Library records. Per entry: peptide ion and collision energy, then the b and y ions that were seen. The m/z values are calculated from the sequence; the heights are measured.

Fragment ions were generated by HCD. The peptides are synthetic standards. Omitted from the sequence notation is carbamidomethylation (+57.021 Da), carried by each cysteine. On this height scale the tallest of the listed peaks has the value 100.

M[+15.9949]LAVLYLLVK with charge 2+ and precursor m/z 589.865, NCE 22
147.113 13% (y1)
246.181 15% (y2)
261.127 69% (b2)
332.164 58% (b3)
359.265 10% (y3)
431.232 31% (b4)
472.349 4% (y4)
544.316 12% (b5)
635.413 28% (y5)
707.380 3% (b6)
748.497 53% (y6)
820.464 7% (b7)
847.565 79% (y7)
918.602 100% (y8)
933.548 11% (b8)
1031.686 3% (y9)
1032.616 8% (b9)

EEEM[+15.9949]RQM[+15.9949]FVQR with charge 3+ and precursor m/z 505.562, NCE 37
175.119 64% (y1)
259.092 7% (b2)
275.161 2% (y4²⁺)
303.178 87% (y2)
402.246 95% (y3)
490.758 33% (y7²⁺)
549.314 100% (y4)
564.276 18% (y8²⁺)
628.797 11% (y9²⁺)
693.319 4% (y10²⁺)
696.350 13% (y5)
824.408 5% (y6)

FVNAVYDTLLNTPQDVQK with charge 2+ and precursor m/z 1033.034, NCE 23
275.171 23% (y2)
361.187 8% (b3)
432.224 31% (b4)
531.293 46% (b5)
694.356 23% (b6)
714.378 100% (y6)
809.383 23% (b7)
815.426 54% (y7)
909.965 15% (y16²⁺)
910.430 15% (b8)
929.469 77% (y8)
1023.515 54% (b9)
1042.553 77% (y9)
1136.599 38% (b10)
1155.637 23% (y10)
1250.642 23% (b11)
1256.684 23% (y11)
1351.689 38% (b12)
1371.711 23% (y12)
1534.775 46% (y13)
1633.843 8% (y14)

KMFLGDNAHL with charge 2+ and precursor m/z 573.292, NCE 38
132.102 3% (y1)
260.143 12% (b2)
269.161 100% (y2)
340.198 15% (y3)
407.211 8% (b3)
454.241 12% (y4)
520.295 4% (b4)
569.268 5% (y5)
577.317 1% (b5)
626.289 40% (y6)
692.344 5% (b6)
739.373 23% (y7)
806.387 5% (b7)
877.424 12% (b8)
886.442 29% (y8)
1017.482 13% (y9)

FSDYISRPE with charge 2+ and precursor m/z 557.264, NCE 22
148.060 6% (y1)
235.108 45% (b2)
245.113 45% (y2)
350.135 38% (b3)
401.214 16% (y3)
435.211 3% (b7²⁺)
440.214 6% (y7²⁺)
483.738 3% (b8²⁺)
488.246 100% (y4)
513.198 34% (b4)
601.330 76% (y5)
626.282 24% (b5)
713.314 3% (b6)
764.394 48% (y6)
869.415 42% (b7)
879.421 97% (y7)
966.468 41% (b8)

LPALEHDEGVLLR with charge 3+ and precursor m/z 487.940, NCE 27
175.119 5% (y1)
211.144 8% (b2)
282.181 5% (b3)
288.203 3% (y2)
401.287 11% (y3)
469.756 16% (y8²⁺)
534.278 8% (y9²⁺)
557.377 16% (y5)
590.820 24% (y10²⁺)
626.338 76% (y11²⁺)
674.865 100% (y12²⁺)
686.420 8% (y6)
801.446 8% (y7)
938.505 5% (y8)
1067.548 3% (y9)

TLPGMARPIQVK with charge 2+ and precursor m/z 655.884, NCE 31
147.113 4% (y1)
215.139 6% (b2)
246.181 3% (y2)
548.818 100% (y10²⁺)
584.377 1% (y5)
605.360 3% (y11²⁺)
811.515 2% (y7)
999.577 3% (y9)
1065.587 1% (b10)
1096.630 21% (y10)
1164.656 1% (b11)

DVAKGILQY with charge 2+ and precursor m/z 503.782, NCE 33
182.081 100% (y1)
215.103 35% (b2)
286.140 8% (b3)
310.140 11% (y2)
349.216 2% (b7²⁺)
414.235 7% (b4)
423.224 3% (y3)
471.256 23% (b5)
584.340 81% (b6)
697.424 46% (b7)
721.424 6% (y6)
792.461 27% (y7)
825.483 7% (b8)